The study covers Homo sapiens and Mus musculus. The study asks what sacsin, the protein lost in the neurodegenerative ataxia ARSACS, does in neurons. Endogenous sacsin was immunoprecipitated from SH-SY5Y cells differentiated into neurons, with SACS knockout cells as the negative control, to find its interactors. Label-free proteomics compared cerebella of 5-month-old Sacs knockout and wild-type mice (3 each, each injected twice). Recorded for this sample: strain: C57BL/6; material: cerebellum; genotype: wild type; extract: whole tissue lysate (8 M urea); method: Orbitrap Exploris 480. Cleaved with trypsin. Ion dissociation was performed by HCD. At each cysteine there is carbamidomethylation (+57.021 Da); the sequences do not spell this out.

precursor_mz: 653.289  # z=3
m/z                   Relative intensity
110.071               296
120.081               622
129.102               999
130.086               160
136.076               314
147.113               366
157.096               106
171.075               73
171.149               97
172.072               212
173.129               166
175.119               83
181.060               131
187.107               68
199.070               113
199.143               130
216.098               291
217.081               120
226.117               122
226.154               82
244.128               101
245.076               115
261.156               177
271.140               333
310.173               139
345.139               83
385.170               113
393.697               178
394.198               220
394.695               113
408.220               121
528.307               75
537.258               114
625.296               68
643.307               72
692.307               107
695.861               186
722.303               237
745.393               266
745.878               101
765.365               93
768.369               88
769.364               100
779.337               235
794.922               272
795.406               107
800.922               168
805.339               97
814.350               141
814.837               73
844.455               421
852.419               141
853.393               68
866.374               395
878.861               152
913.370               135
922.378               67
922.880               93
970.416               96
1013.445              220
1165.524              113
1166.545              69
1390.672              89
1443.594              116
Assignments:
147.113 → y1 +K
692.307 → y6
779.337 → y7 +S
866.374 → y8 +S
1013.445 → y9 +F
129.102 → y1-H2O
130.086 → y1-NH3
120.081 → imm(F)
Candidate: GSSETPATDVFSSTEEGEK [90%]
Molecular formula: C80H124N20O37
Matched intensity: 28%
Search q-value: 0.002
Protein's organism: Mus musculus
Observed mass: 1956.845 Da
Residues whose order the peaks leave open: G1-V10, T14-E18